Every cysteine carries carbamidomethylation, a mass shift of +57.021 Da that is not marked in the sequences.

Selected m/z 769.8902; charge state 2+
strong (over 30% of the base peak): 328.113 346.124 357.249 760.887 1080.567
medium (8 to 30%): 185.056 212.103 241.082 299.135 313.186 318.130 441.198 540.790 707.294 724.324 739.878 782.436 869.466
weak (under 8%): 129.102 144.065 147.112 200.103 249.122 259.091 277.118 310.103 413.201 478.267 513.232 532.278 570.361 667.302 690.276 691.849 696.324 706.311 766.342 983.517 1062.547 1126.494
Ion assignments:
  129.102 y1-H2O
  144.065 b1
  147.112 y1
  212.103 internal PN
  241.082 b2-H2O
  259.091 b2
  299.135 internal PNS
  318.130 a3
  328.113 b3-H2O
  346.124 b3
  357.249 y3
  413.201 internal DSIP
  441.198 b4-H2O
  532.278 y10-NH3++
  540.790 y10++
  570.361 y5
  760.887 parent-H2O++
  782.436 y7
  869.466 y8
  983.517 y9
  1062.547 y10-H2O
  1080.567 y10
Top hit: (+42.01)-TDSIPNSPDNVPLK (0.99)
Mods: acetylation on the N-terminus; Formula: C66H107N17O25; Mass error: +2.2 ppm; Explained intensity: 77%; Protein: Tumor necrosis factor ligand superfamily member 8 (TNFSF8, P32971); Protein's organism: Homo sapiens; Residues whose order the peaks leave open: P8-D9, N10-V11, P12-L13

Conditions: Taxon: Homo sapiens. Digest: trypsin. MS2 fragmentation method: HCD.